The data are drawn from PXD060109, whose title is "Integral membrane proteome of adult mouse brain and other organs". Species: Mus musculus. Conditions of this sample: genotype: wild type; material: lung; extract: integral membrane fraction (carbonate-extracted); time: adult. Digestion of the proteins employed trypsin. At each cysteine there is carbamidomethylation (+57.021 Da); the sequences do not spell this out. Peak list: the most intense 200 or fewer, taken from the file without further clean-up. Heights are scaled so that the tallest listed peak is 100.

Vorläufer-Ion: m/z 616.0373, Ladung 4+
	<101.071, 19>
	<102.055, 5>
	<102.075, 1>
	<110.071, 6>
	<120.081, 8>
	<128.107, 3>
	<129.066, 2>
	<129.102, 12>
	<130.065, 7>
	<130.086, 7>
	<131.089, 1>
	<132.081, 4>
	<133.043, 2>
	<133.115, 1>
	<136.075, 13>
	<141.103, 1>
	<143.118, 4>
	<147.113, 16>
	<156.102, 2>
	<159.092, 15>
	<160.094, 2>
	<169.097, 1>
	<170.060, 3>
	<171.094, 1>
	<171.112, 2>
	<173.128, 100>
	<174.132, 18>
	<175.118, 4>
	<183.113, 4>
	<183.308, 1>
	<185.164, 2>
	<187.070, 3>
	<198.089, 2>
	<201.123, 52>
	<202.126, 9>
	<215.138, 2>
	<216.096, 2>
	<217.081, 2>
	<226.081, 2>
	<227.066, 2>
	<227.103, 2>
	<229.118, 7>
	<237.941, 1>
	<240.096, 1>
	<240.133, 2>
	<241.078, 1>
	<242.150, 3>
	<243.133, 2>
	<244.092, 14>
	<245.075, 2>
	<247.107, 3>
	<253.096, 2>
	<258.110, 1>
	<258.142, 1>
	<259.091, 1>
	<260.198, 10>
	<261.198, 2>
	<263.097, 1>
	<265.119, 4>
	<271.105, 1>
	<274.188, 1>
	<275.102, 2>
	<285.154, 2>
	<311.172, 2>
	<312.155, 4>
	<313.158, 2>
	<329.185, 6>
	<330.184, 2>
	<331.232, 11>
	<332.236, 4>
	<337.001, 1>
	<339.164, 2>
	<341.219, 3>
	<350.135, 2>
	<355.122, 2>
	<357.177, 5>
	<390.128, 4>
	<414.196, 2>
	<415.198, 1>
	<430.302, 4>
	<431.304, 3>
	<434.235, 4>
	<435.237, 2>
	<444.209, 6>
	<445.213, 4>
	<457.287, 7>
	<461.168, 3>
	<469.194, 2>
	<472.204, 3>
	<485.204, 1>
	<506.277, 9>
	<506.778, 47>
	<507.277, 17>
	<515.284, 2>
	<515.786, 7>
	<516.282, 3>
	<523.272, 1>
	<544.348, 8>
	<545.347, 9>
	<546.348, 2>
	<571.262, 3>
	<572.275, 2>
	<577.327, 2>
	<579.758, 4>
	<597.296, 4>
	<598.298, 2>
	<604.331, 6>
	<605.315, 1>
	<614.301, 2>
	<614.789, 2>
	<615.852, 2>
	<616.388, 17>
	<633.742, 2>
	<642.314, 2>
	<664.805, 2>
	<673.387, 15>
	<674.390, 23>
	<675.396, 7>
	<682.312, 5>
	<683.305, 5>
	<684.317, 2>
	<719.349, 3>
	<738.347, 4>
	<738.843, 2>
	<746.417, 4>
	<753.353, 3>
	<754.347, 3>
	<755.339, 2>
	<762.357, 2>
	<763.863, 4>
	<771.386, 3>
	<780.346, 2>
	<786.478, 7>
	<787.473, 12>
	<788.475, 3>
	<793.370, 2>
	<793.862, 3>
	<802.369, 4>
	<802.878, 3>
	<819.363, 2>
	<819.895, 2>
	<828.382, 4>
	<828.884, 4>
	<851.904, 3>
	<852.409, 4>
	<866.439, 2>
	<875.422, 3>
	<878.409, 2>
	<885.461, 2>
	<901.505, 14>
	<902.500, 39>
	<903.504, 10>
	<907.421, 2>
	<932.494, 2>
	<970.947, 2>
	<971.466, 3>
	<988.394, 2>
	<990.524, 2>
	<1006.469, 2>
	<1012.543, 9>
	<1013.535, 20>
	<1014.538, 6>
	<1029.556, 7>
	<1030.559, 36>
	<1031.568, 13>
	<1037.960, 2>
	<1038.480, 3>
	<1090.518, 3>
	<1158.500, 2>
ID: WTVDEQVQFTHWNADM[Oxidation]PGRK
Probability: 0.90
PTMs: oxidation on M16
Mass error: -3.2 ppm
Explained intensity: 15%
Bonds covered: 10 of 19
Organism: Mus musculus
Fragment assignments: 101.071 [imm. Q]; 102.055 [imm. E]; 102.075 [imm. Q isotope]; 110.071 [imm. H]; 120.081 [imm. F]; 129.102 [y1-H2O]; 130.086 [y1-NH3]; 131.089 [y1-NH3 isotope]; 147.113 [y1]; 159.092 [imm. W]; 160.094 [imm. W isotope]; 444.209 [y8-NH3^2+]; 457.287 [y4]; 604.331 [y5]; 664.805 [y11^2+]; 719.349 [y6]; 738.347 [y12^2+]; 738.843 [y12^2+ isotope]; 793.370 [y13-H2O^2+]; 793.862 [y13-NH3^2+]; 802.369 [y13^2+]; 851.904 [y14^2+]; 852.409 [y14^2+ isotope]; 907.421 [y15-NH3^2+]; 971.466 [y16-H2O^2+]; 1037.960 [y17^2+]; 1090.518 [y9]
Probably co-isolated: SIQDIENVALK (2+, m/z 615.34): 201.123 [b2]; 260.198 [y2]; 331.232 [y3]; 430.302 [y4]; 544.348 [y5]; 673.387 [y6]; 1029.556 [y9]